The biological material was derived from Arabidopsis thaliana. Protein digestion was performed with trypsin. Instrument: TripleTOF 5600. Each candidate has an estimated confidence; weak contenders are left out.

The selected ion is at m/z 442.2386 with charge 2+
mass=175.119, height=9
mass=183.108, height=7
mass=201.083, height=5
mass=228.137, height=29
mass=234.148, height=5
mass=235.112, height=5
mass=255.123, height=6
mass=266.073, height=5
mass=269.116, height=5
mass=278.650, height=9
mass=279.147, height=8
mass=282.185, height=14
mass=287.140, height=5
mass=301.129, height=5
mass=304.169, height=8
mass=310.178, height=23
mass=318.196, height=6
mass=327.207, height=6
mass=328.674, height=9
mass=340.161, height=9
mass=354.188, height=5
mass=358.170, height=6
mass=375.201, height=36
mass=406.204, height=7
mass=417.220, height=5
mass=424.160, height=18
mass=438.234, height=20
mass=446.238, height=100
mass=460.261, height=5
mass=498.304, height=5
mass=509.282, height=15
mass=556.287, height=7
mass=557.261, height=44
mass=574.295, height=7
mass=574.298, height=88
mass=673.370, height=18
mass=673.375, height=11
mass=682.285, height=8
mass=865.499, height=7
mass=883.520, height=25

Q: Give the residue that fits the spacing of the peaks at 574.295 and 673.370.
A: Observed difference: 99.075. Matching residue: valine (V). Residue mass: 99.068.

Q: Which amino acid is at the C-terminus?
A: The residue is arginine (R).

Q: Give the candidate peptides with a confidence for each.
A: (-17.03)-QVVQAAER
Match confidence: 99%

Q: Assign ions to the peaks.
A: 446.24 y4, 557.26 y5-17, 375.20 y3, 228.14 internal-VQ, 310.18 b3, 438.23 b4, 673.37 y6, 509.28 b5, 282.19 a3, 328.67 y6-17^2, 175.12 y1, 278.65 y5-18^2, 556.29 y5-18, 574.30 y5, 327.21 internal-VVQ, 358.17 y3-17, 287.14 y2-17

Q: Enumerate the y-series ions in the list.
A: y1, y3, y4, y5 and y6.

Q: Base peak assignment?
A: m/z 446.238 is due to y4, that is, the last 4 residues (AAER), charge 1+.